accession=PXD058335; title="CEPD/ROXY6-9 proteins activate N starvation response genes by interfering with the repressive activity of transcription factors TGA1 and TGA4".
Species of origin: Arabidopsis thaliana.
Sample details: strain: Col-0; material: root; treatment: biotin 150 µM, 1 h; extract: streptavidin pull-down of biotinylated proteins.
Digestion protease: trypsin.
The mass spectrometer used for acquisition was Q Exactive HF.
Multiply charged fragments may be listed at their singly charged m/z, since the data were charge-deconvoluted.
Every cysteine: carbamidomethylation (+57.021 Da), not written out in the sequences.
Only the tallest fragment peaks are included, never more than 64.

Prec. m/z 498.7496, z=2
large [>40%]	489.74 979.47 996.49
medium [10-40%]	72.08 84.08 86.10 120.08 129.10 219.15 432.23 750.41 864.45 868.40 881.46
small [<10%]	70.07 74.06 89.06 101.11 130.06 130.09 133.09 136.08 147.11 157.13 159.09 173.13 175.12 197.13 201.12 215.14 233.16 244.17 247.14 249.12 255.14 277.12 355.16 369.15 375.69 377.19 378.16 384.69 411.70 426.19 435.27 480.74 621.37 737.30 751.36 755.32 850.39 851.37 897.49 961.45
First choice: DIVELELK with a calcium ion in place of two protons (+37.947 Da); the site is not settled (probable, 90%)
Measured neutral mass: 995.485 Da
Fragment matches: 996.49 = precursor, 489.74 = precursor-H2O++, 86.10 = immonium L/I, 881.46 = y7, 84.08 = immonium K-NH3, 432.23 = y7-H2O++, 864.45 = y7-NH3, 129.10 = y1-H2O, 72.08 = immonium V, 147.11 = y1, 201.12 = a2, 384.69 = y6++, 130.09 = y1-NH3, 101.11 = immonium K, 751.36 = y6-NH3, 737.30 = b6, 375.69 = y6-H2O++, 850.39 = b7